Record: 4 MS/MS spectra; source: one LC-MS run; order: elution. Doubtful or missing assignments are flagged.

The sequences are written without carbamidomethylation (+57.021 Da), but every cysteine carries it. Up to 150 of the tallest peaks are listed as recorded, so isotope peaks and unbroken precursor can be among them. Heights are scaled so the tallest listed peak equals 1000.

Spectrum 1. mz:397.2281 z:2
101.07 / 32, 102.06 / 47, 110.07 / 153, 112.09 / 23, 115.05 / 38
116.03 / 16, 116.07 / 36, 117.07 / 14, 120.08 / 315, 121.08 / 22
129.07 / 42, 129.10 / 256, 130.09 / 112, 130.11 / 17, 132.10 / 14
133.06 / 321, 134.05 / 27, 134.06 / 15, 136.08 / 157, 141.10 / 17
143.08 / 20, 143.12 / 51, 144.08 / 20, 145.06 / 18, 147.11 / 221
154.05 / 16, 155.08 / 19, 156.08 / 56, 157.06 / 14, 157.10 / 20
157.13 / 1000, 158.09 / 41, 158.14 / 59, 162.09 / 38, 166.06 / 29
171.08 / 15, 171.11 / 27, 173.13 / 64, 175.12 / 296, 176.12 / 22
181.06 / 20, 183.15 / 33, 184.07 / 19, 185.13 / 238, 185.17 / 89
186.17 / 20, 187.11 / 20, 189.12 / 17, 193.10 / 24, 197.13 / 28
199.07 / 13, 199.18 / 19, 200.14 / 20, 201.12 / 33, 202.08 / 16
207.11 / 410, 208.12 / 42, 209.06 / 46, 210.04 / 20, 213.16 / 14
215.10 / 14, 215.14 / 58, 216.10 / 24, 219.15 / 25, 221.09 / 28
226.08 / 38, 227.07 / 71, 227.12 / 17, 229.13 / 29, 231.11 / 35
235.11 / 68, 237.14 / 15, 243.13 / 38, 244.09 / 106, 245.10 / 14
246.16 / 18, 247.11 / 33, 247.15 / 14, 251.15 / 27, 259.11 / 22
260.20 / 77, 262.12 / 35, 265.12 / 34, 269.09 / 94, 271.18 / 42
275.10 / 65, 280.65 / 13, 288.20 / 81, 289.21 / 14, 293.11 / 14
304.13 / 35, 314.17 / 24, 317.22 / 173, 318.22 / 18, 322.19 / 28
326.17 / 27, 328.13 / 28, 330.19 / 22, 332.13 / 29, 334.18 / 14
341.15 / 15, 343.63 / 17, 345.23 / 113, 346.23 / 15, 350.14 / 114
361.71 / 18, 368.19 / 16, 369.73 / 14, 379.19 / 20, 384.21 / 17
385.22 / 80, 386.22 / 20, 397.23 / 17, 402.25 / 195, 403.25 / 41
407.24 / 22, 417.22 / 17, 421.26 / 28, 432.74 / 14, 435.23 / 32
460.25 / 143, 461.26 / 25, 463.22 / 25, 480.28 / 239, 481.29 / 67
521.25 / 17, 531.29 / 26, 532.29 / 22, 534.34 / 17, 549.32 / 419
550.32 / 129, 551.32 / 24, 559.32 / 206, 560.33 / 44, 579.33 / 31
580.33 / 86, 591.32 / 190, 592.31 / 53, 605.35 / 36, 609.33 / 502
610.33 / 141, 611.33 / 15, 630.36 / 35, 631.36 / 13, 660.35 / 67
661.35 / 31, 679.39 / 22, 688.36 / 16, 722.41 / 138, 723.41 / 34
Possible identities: {"ALEYGLK": 0.99}
Theoretical neutral mass: 792.4382 Da; Precursor mass error: +4.4 ppm; Matched intensity: 40%; Bonds covered: 6 of 6
Matched peaks: 102.06 imm. E, 129.10 y1-H2O, 130.09 y1-NH3, 130.11 y1-H2O iso1, 136.08 imm. Y, 147.11 y1, 157.13 a2, 158.14 a2 iso1, 185.13 b2, 260.20 y2, 314.17 b3, 317.22 y3, 318.22 y3 iso1, 332.13 internal EYG-H2O, 334.18 internal YGL, 350.14 internal EYG, 361.71 y6²⁺, 463.22 internal LEYG, 480.28 y4, 481.29 y4 iso1, 591.32 y5-H2O, 592.31 y5-H2O iso1, 609.33 y5, 610.33 y5 iso1, 611.33 y5 iso2, 722.41 y6, 723.41 y6 iso1

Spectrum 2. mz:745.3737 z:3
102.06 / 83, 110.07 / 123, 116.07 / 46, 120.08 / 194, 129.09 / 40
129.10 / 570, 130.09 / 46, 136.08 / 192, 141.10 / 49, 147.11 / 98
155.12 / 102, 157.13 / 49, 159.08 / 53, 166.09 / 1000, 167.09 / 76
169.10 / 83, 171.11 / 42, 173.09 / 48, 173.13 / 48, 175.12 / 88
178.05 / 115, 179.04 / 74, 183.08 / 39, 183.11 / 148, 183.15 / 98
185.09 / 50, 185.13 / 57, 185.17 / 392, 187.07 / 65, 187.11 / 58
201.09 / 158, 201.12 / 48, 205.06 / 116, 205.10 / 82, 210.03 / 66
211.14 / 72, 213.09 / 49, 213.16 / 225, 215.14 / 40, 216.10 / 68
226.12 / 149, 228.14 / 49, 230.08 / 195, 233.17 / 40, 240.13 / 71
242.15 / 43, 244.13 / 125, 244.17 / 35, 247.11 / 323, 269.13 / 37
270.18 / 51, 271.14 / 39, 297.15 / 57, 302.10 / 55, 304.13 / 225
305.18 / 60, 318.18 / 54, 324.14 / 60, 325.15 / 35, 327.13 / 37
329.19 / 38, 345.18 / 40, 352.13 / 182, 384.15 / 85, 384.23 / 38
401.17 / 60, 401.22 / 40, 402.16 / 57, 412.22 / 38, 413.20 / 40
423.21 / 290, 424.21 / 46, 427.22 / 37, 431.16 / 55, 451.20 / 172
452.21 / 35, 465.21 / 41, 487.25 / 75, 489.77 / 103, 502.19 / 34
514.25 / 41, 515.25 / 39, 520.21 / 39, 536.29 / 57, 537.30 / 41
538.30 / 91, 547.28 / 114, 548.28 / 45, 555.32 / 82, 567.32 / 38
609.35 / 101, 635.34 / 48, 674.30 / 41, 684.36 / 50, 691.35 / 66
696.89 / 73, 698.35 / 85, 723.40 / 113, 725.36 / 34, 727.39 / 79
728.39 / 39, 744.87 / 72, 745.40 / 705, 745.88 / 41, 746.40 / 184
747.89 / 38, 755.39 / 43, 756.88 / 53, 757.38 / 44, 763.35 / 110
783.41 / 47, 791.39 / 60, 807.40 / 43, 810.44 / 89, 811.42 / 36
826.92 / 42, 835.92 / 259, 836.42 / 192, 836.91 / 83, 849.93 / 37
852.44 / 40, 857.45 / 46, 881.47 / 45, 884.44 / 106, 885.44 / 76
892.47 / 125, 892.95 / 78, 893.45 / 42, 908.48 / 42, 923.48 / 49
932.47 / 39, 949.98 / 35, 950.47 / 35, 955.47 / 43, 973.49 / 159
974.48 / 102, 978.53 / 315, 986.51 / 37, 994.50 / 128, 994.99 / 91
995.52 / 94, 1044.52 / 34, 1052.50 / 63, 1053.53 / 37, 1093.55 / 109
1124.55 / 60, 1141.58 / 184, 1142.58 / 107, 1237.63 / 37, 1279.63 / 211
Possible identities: {"VM(+15.99)GFIGGTADKPAPITDKEAEA": 0.99}
Theoretical neutral mass: 2233.0936 Da; Precursor mass error: +2.5 ppm; Matched intensity: 32%; Bonds covered: 12 of 21
Matched peaks: 102.06 imm. E, 120.08 imm. F, 183.11 b2-CH4SO, 201.09 y2-H2O, 216.10 internal GGT, 228.14 internal IGG, 240.13 b3-CH4SO, 247.11 b2, 304.13 b3, 318.18 internal GFI, 329.19 internal KEA, 345.18 internal TDK, 352.13 internal M(+15.99)GF, 401.17 y4-H2O, 412.22 internal ADKP, 423.21 a4, 424.21 a4 iso1, 427.22 internal PITD, 451.20 b4, 452.21 b4 iso1, 465.21 internal M(+15.99)GFI, 487.25 y9²⁺, 514.25 y10-NH3²⁺, 547.28 y5, 548.28 y5 iso1, 635.34 y12²⁺, 684.36 internal PITDKE, 727.39 b15-H2O²⁺, 763.35 y7, 807.40 y16²⁺, 826.92 y17-H2O²⁺, 835.92 y17²⁺, 836.42 y17²⁺ iso1, 892.47 y18²⁺, 908.48 b18²⁺, 955.47 y9-H2O, 973.49 y9, 974.48 y9 iso1, 994.50 y20²⁺, 1044.52 y10, 1093.55 b11, 1124.55 y11-NH3, 1141.58 y11, 1142.58 y11 iso1

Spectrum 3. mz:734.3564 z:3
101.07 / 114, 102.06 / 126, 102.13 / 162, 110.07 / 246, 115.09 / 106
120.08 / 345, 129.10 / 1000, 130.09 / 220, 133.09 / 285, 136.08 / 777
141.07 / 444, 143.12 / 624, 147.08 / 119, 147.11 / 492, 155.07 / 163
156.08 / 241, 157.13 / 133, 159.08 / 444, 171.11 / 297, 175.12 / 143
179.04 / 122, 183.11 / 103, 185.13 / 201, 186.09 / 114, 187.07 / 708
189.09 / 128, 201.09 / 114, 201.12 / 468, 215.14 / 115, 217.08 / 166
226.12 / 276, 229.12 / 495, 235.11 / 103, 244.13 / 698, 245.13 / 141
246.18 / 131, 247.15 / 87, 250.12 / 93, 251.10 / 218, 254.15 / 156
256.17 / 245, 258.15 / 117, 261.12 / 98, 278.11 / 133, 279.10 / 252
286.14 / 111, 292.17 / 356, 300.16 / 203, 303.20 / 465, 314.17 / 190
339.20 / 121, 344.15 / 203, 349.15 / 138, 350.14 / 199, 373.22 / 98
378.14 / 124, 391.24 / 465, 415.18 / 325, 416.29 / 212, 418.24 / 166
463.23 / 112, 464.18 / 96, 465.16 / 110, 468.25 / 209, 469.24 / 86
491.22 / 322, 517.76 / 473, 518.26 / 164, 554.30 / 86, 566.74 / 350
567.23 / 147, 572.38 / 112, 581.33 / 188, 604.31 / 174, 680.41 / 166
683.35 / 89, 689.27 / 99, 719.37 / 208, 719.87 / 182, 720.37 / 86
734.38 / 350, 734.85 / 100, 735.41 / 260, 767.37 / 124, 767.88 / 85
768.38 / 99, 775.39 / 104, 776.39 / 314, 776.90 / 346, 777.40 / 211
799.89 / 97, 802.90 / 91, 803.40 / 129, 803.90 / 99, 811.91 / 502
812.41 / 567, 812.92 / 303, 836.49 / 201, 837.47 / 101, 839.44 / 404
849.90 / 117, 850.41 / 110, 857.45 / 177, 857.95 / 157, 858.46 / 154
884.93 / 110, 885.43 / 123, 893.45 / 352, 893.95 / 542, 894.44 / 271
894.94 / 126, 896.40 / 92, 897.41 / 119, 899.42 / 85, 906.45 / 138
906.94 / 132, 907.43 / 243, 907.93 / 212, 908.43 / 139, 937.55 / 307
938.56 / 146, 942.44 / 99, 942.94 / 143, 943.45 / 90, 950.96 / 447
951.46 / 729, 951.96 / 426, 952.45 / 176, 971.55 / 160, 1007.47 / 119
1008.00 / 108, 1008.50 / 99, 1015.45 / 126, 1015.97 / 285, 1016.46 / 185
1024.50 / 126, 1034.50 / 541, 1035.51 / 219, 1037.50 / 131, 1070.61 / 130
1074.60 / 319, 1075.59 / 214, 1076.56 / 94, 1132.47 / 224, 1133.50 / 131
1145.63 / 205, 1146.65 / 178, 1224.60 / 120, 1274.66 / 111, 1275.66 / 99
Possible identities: {"ADIDYANYEAHTTYGVIGVK at M+1": 0.45, "ADIDYAN(+0.98)YEAHTTYGVIGVK": 0.40}
The extra dalton could be deamidation or an isotope peak.
Matched peaks, assuming the first: 102.06 imm. E, 110.07 imm. H, 129.10 y1-H2O, 130.09 y1-NH3, 136.08 imm. Y, 147.11 y1, 159.08 a2, 187.07 b2, 246.18 y2, 300.16 b3, 303.20 y3, 344.15 internal DID, 349.15 internal YAN, 350.14 internal DYA, 415.18 b4, 416.29 y4, 464.18 internal DYAN, 572.38 y6, 719.37 y13²⁺, 719.87 y13²⁺ iso1, 776.39 y14²⁺, 776.90 y14²⁺ iso1, 777.40 y14²⁺ iso2, 802.90 y15-H2O²⁺, 803.40 y15-NH3²⁺, 803.90 y15-NH3²⁺ iso1, 811.91 y15²⁺, 812.41 y15²⁺ iso1, 812.92 y15²⁺ iso2, 836.49 y8, 884.93 y16-NH3²⁺, 885.43 y16-NH3²⁺ iso1, 893.45 y16²⁺, 893.95 y16²⁺ iso1, 894.44 y16²⁺ iso2, 894.94 y16²⁺ iso3, 937.55 y9, 942.44 y17-NH3²⁺, 942.94 y17-NH3²⁺ iso1, 943.45 y17-NH3²⁺ iso2, 950.96 y17²⁺, 951.46 y17²⁺ iso1, 951.96 y17²⁺ iso2, 1074.60 y10, 1075.59 y10 iso1, 1145.63 y11

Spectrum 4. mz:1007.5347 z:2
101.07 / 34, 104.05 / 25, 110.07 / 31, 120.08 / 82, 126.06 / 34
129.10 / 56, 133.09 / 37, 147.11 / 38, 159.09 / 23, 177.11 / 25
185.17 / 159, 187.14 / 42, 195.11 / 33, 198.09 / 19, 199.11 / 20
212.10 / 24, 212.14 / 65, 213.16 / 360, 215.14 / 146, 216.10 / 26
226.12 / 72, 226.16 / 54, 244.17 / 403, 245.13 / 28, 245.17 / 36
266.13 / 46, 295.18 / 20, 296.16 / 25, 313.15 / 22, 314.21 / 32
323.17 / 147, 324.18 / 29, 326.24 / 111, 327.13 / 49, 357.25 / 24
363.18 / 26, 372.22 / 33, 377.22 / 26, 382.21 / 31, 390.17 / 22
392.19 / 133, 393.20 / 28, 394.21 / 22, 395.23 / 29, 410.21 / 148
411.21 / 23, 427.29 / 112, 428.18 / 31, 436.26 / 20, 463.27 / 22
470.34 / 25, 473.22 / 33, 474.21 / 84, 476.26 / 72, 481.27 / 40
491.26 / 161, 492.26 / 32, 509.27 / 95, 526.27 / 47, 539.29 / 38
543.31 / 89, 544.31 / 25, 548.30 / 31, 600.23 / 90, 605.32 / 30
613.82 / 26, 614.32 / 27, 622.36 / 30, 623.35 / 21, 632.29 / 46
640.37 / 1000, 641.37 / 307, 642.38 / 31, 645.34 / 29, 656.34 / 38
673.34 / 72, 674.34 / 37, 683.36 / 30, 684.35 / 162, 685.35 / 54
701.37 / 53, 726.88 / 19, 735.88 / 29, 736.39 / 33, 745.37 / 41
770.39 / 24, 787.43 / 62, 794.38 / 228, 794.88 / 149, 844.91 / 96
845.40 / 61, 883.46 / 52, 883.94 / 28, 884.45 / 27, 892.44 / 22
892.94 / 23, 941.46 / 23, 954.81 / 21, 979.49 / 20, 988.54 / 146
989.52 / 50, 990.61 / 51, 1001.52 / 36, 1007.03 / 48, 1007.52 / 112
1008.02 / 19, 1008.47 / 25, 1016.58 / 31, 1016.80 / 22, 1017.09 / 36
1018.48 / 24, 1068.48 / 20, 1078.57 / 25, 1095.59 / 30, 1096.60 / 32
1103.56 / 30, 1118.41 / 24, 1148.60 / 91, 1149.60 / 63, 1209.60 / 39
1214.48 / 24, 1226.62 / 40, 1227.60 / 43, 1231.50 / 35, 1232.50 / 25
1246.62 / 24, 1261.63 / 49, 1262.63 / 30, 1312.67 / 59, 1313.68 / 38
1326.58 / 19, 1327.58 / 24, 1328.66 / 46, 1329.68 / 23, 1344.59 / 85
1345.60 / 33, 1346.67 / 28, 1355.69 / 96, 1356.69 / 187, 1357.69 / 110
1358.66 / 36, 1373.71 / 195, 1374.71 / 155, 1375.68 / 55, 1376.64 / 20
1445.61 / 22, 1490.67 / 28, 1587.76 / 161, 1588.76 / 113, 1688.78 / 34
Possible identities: none found

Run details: The proteins were cleaved with trypsin. The instrument in this experiment was Q Exactive; ions were fragmented by HCD.